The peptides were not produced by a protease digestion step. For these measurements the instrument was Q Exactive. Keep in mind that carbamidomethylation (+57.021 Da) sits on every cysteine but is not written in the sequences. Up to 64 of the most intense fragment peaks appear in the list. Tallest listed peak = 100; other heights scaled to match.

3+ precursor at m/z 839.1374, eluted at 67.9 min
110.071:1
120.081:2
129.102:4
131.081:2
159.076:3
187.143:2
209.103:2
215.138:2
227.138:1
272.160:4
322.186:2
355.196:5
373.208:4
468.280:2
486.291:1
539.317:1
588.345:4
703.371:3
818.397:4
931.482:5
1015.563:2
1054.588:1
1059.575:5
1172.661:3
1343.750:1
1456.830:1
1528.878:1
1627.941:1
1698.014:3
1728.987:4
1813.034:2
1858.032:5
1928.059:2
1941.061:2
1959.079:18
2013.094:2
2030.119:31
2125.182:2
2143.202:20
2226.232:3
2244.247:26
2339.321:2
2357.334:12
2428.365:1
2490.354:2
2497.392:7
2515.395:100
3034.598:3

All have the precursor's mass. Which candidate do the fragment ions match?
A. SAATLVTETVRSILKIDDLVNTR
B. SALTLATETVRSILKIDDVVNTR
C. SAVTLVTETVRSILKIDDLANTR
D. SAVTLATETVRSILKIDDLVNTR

Option B, SALTLATETVRSILKIDDVVNTR. Matched b and y ion counts: 3 for A, 26 for B, 3 for C and 3 for D.

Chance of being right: 0.99
Fragment matches: 131.081 = a2 | 159.076 = b2 | 187.143 = int. LT-CO | 215.138 = int. LT | 272.160 = b3 | 355.196 = b4-H2O | 373.208 = b4 | 468.280 = b5-H2O | 486.291 = b5 | 539.317 = b6-H2O | 588.345 = y5 | 703.371 = y6 | 818.397 = y7 | 931.482 = y8 | 1015.563 = y18(2+) | 1059.575 = y9 | 1172.661 = y10 | 1343.750 = b13 | 1456.830 = b14 | 1528.878 = y13 | 1627.941 = y14 | 1698.014 = b16 | 1728.987 = y15 | 1813.034 = b17 | 1858.032 = y16 | 1928.059 = b18 | 1941.061 = y17-H2O | 1959.079 = y17 | 2013.094 = y18-NH3 | 2030.119 = y18 | 2125.182 = y19-H2O | 2143.202 = y19 | 2226.232 = y20-H2O | 2244.247 = y20 | 2339.321 = y21-H2O | 2357.334 = y21 | 2428.365 = y22 | 2515.395 = p